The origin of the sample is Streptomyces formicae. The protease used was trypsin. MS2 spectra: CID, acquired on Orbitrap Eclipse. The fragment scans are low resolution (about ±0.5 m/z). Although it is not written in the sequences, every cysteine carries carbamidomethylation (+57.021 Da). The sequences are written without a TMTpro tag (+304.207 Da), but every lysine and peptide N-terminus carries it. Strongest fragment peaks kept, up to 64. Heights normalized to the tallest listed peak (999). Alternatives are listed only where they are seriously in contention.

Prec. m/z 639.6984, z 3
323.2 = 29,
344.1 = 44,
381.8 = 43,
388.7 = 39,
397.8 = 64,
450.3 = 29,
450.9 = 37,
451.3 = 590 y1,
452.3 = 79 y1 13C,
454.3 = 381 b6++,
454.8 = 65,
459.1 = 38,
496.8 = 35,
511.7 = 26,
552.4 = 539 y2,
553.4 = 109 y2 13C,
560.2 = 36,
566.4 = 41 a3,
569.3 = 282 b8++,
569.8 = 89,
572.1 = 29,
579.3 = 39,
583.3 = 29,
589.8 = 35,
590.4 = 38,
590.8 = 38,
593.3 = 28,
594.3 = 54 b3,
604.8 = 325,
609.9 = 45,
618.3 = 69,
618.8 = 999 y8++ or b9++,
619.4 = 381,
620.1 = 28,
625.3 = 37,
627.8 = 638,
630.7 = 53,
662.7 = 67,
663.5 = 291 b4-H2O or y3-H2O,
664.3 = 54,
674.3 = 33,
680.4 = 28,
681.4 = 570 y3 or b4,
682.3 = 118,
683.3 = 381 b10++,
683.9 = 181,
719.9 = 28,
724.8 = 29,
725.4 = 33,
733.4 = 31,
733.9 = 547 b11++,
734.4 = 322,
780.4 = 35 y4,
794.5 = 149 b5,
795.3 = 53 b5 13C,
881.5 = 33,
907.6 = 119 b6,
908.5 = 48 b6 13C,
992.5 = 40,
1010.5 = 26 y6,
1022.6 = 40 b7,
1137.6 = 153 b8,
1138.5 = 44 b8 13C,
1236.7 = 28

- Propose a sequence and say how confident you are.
  AFASLIDDVETK [confident]

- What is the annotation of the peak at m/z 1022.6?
  m/z 1022.6 is identified as b7, representing the first 7 residues (AFASLID), charge 1+.

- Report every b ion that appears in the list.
  b3, b5, b6, b7, b8, b10 and b11.